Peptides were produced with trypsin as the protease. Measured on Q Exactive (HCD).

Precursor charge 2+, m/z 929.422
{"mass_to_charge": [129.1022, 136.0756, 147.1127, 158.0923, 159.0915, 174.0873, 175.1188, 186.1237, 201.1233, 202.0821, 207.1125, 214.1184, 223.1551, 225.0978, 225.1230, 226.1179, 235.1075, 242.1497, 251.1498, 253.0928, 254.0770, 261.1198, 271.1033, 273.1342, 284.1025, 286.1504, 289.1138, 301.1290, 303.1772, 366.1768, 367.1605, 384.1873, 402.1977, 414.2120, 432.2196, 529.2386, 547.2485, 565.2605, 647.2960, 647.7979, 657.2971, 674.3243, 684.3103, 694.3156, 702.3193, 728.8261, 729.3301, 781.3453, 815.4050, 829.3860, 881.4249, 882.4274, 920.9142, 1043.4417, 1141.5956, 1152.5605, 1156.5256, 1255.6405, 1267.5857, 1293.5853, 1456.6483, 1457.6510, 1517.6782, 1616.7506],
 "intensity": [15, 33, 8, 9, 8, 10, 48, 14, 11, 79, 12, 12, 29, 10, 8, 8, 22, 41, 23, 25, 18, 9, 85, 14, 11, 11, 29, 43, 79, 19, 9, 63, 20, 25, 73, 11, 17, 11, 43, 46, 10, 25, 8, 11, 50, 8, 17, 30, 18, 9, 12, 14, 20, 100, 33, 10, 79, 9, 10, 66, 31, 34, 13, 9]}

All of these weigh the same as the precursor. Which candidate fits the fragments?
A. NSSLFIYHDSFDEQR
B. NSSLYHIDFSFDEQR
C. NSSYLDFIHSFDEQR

It is B, NSSLYHIDFSFDEQR. Tally of matched b and y ions: 11 for A, 18 for B and 11 for C.

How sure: near certain
What each peak is:
imm. Y	136.0756
y1-NH3	158.0923
a2	174.0873
y1	175.1188
int SL	201.1233
b2	202.0821
int FS-CO	207.1125
int HI-CO	223.1551
int FS	235.1075
int HI	251.1498
a3	261.1198
b3-H2O	271.1033
int YH-CO	273.1342
y2-NH3	286.1504
b3	289.1138
int YH	301.1290
y2	303.1772
int HID	366.1768
b4-H2O	384.1873
b4	402.1977
y3-H2O	414.2120
y3	432.2196
y4-H2O	529.2386
y4	547.2485
b5	565.2605
y10++	647.2960
y10++ isotope	647.7979
a6	674.3243
b6-H2O	684.3103
y5	694.3156
b6	702.3193
y11++	728.8261
y6	781.3453
b7	815.4050
p-NH3++	920.9142
y8	1043.4417
y9	1156.5256
y10	1293.5853
y11	1456.6483
y11 isotope	1457.6510